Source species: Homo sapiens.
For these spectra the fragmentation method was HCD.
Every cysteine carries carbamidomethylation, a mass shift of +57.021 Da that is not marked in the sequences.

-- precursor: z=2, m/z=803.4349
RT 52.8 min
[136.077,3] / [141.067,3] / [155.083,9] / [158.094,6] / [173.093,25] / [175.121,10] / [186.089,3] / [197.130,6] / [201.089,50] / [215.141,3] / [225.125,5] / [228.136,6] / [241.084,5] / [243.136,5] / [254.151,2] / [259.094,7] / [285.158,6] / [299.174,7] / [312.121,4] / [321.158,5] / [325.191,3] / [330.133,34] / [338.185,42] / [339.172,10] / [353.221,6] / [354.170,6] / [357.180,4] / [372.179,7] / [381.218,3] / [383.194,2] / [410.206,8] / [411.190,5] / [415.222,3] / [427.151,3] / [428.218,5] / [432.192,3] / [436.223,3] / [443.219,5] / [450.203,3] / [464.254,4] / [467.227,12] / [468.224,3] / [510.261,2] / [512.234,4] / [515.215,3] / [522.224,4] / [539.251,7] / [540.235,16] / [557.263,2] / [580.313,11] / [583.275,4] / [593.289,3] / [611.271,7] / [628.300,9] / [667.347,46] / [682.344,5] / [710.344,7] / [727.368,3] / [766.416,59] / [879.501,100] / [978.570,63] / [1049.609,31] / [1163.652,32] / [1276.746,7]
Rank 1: AEELNAVIVSIEYR - secure
Chemical formula: C71H116N18O24; Calculated monoisotopic mass: 1604.8410 Da; Error: +8.9 ppm; Cleavages seen: 12 of 13; From protein: Neutral cholesterol ester hydrolase 1 (NCEH1, Q6PIU2); Position in protein: 135-148; Measured neutral mass: 1604.855 Da
Annotated peaks:
136.077 immonium Y
158.094 y1-NH3
173.093 a2
175.121 y1
186.089 NA internal
201.089 b2
215.141 EL-CO internal
225.125 EL-H2O internal
228.136 LN internal
241.084 EE-H2O internal
243.136 EL internal
259.094 EE internal
285.158 NAV internal
299.174 LNA internal
312.121 b3-H2O
321.158 y2-NH3
330.133 b3
338.185 y2
339.172 ELN-H2O internal
354.170 EEL-H2O internal
357.180 ELN internal
372.179 EEL internal
415.222 a4
428.218 ELNA internal
443.219 b4
450.203 y3-NH3
467.227 y3
539.251 b5-H2O
540.235 b5-NH3
557.263 b5
580.313 y4
611.271 b6-NH3
628.300 b6
667.347 y5
710.344 b7-NH3
727.368 b7
766.416 y6
879.501 y7
978.570 y8
1049.609 y9
1163.652 y10
1276.746 y11